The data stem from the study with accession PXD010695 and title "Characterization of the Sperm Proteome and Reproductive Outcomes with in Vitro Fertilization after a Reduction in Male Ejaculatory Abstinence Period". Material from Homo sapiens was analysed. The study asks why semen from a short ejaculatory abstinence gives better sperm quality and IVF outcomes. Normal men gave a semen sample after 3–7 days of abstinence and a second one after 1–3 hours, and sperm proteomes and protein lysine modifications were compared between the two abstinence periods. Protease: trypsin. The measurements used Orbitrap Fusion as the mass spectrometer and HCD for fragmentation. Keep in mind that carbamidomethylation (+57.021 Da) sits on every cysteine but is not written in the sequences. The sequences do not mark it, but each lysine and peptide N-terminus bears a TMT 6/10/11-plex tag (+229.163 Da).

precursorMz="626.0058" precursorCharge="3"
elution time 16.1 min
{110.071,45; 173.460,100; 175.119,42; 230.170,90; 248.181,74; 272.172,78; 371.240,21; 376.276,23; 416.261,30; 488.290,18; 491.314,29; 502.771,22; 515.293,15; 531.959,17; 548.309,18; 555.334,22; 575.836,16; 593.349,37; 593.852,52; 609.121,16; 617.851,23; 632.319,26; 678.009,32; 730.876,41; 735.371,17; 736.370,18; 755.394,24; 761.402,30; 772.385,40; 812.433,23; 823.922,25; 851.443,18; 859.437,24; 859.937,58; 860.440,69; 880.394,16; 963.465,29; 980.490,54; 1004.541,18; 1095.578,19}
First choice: HFEEESKDLAGR (high)
Modified residues: only the fixed ones
Calculated mass: 1874.9892 Da
Precursor error: +3.4 ppm
Share of listed intensity explained: 25%
Bonds covered: 5 of 11
Fragment ions:
* 175.119 = y1
* 416.261 = y4
* 488.290 = y7²⁺
* 755.394 = y11²⁺
* 772.385 = b4
* 730.876 = b8²⁺
* 851.443 = b11²⁺
* 110.071 = imm(H)
* 230.170 = intact tag